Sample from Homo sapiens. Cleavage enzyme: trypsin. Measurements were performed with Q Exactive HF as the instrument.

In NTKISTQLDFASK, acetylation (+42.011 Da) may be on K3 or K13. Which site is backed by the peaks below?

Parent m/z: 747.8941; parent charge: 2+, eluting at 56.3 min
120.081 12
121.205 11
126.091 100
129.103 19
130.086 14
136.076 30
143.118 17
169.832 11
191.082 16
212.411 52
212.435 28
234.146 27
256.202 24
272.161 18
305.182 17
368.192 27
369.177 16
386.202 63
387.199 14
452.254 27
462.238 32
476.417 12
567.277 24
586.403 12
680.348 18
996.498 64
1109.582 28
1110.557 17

Checked against b3 at 386.202, y9 at 996.498 and y10 at 1109.582: K3 fits, no fit for K13. The peptide is NTK(ac)ISTQLDFASK; the site is K3.

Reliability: firm, 99%
Matched peaks: 120.081 [immonium F], 126.091 [immonium K(ac)-17], 129.103 [y1-18], 130.086 [y1-17], 143.118 [immonium K(ac)], 234.146 [y2], 272.161 [int. TK(ac)], 305.182 [y3], 368.192 [b3-18], 369.177 [b3-17], 386.202 [b3], 452.254 [y4], 567.277 [y5], 996.498 [y9], 1109.582 [y10]